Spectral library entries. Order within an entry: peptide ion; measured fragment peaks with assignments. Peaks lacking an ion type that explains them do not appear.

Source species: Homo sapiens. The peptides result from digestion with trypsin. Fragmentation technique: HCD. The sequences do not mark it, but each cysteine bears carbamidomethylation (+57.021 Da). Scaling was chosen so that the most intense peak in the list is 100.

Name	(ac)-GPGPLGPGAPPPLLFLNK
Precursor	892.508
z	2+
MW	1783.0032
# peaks
m/z=129.102, I=2.18 = y1-H2O
m/z=147.112, I=2.13 = y1
m/z=155.081, I=3.85 = int PG
m/z=183.149, I=9.33 = int PL-CO
m/z=197.092, I=5.72 = b2
m/z=211.144, I=3.46 = int PL
m/z=226.119, I=3.44 = a3
m/z=236.102, I=3.02 = b3-H2O
m/z=252.134, I=4.56 = int PGP
m/z=254.113, I=20.03 = b3
m/z=261.156, I=8.55 = y2
m/z=268.165, I=9.91 = int GPL
m/z=283.139, I=1.80 = int GPGA
m/z=323.171, I=1.67 = a4
m/z=351.166, I=16.66 = b4
m/z=365.218, I=20.51 = int PGPL
m/z=374.240, I=6.86 = y3
m/z=405.249, I=3.34 = int PPPL
m/z=422.239, I=46.34 = int PGPLG
m/z=436.255, I=16.00 = a5
m/z=446.240, I=3.93 = b5-H2O
m/z=464.250, I=41.77 = b5
m/z=493.276, I=10.41 = int PLGPGA
m/z=503.261, I=5.36 = b6-H2O
m/z=518.333, I=5.89 = int PPPLL
m/z=519.823, I=1.81 = y9(2+)
m/z=632.381, I=1.84 = y12(2+)
m/z=634.394, I=4.59 = y5
m/z=647.351, I=31.32 = a8
m/z=657.334, I=5.56 = b8-H2O
m/z=665.403, I=4.27 = int PPPLLF
m/z=675.345, I=8.74 = b8
m/z=728.373, I=4.71 = b9-H2O
m/z=746.386, I=4.04 = b9
m/z=765.957, I=4.98 = y15(2+)
m/z=842.992, I=34.77 = y17(2+)
m/z=844.531, I=3.92 = y7
m/z=883.502, I=4.72 = parent-H2O(2+)
m/z=884.003, I=5.82 = parent-NH3(2+)
m/z=941.583, I=4.96 = y8
m/z=1021.610, I=4.19 = y9-NH3
m/z=1038.634, I=100.00 = y9
m/z=1109.674, I=5.96 = y10
m/z=1166.691, I=2.18 = y11
m/z=1263.745, I=34.42 = y12
m/z=1320.767, I=15.38 = y13
Est. probability: 99%

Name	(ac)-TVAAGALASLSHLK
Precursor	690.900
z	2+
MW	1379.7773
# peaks
m/z=129.102, I=7.36 = y1-H2O
m/z=130.087, I=4.04 = y1-NH3
m/z=143.118, I=3.50 = int VA-CO
m/z=147.113, I=5.80 = y1
m/z=157.134, I=3.40 = int AL-CO
m/z=171.113, I=4.83 = int VA
m/z=185.128, I=3.56 = int AL
m/z=200.103, I=5.59 = int AAG
m/z=201.123, I=3.20 = int SL
m/z=215.139, I=30.35 = a2
m/z=225.100, I=4.53 = int SH
m/z=225.123, I=87.40 = b2-H2O
m/z=242.150, I=4.42 = int VAA
m/z=243.134, I=100.00 = b2
m/z=251.150, I=5.46 = int HL
m/z=260.196, I=6.90 = y2
m/z=271.141, I=3.66 = int AAGA
m/z=286.175, I=4.35 = a3
m/z=296.160, I=3.78 = b3-H2O
m/z=314.171, I=88.04 = b3
m/z=338.182, I=4.00 = int LSH
m/z=385.207, I=25.83 = b4
m/z=397.256, I=8.57 = y3
m/z=442.230, I=47.78 = b5
m/z=484.288, I=16.93 = y4
m/z=513.266, I=23.54 = b6
m/z=597.370, I=5.24 = y5
m/z=684.402, I=22.49 = y6
m/z=755.441, I=31.62 = y7
m/z=868.524, I=23.00 = y8
m/z=939.560, I=10.53 = y9
m/z=996.583, I=43.38 = y10
m/z=1067.625, I=18.08 = y11
m/z=1138.653, I=7.12 = y12
Est. probability: 90%

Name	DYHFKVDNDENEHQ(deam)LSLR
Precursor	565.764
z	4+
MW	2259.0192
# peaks
m/z=110.072, I=100.00 = imm(H)
m/z=120.081, I=6.18 = imm(F)
m/z=136.076, I=28.66 = imm(Y)
m/z=158.093, I=5.98 = y1-NH3
m/z=175.119, I=27.88 = y1
m/z=201.124, I=4.88 = int LS
m/z=215.139, I=17.38 = int Q(deam)L-CO
m/z=230.077, I=7.20 = int DN
m/z=243.133, I=3.94 = int Q(deam)L
m/z=244.094, I=4.10 = int EN
m/z=245.077, I=4.01 = int DE
m/z=251.103, I=81.69 = a2
m/z=257.140, I=12.03 = int HF-CO
m/z=267.108, I=4.47 = int EH
m/z=271.177, I=3.90 = y2-NH3
m/z=276.172, I=7.83 = int FK
m/z=279.099, I=3.67 = b2
m/z=285.135, I=20.17 = int HF
m/z=288.204, I=25.56 = y2
m/z=301.129, I=9.93 = int YH
m/z=375.236, I=39.26 = y3
m/z=398.146, I=14.10 = b3-H2O
m/z=416.157, I=35.64 = b3
m/z=448.202, I=3.92 = int YHF
m/z=488.320, I=61.87 = y4
m/z=563.225, I=9.04 = b4
m/z=599.358, I=5.98 = y5-H2O
m/z=617.363, I=61.96 = y5
m/z=691.319, I=6.35 = b5
m/z=754.422, I=21.72 = y6
m/z=790.394, I=5.07 = b6
m/z=883.466, I=7.04 = y7
m/z=905.420, I=3.88 = b7
m/z=997.504, I=6.20 = y8
Est. probability: 99%